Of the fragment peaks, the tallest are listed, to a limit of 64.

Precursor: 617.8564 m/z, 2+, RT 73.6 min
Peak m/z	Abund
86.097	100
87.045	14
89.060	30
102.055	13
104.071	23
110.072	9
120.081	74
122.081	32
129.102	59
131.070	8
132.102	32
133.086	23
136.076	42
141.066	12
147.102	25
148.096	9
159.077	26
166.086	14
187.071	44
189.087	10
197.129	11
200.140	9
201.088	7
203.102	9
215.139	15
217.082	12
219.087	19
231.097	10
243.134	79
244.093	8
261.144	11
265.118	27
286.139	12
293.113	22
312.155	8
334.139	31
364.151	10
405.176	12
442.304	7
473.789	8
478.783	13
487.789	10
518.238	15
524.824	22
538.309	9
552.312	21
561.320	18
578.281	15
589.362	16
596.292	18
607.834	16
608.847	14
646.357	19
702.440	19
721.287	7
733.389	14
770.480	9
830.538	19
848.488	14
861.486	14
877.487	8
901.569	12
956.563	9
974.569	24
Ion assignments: y1+ (132.10), y2+ (261.14), y5+ (589.36), y6+ (702.44), y7+ (830.54), y8+ (901.57), y9++ (524.82), b2+ (187.07), b3+ (334.14), b4+ (405.18), b6+ (646.36), b7+ (733.39), b8+ (861.49), b9+ (974.57), b9++ (487.79), b10++ (552.31), y2-H2O+ (243.13), b9-H2O+ (956.56), b9-H2O++ (478.78), a2+ (159.08), precursor-H2O++ (608.85), internal-AK (200.14), internal-LSKI (442.30), imm L/I (86.10), imm E (102.06), imm F (120.08)
What it could be:
* GEFAKLSKIEL, probability 99%
Modifications: none; Calculated mass: 1233.6969 Da; Precursor error: +1.1 ppm; From protein: Structural maintenance of chromosomes protein 5 (SMC5, Q8IY18); Residues: 185-195; Taxon: Homo sapiens

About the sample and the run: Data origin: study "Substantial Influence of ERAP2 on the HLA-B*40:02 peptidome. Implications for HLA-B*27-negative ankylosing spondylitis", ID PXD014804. Sample: Homo sapiens. Sample details: strain: HMy2.C1R transfected with HLA-B*40:02; material: B lymphoblastoid cells; extract: HLA class I-bound peptides (W6/32 immunoaffinity, acid elution). There was no protease digestion in this experiment. Fragment spectra were generated by HCD and measured on Q Exactive.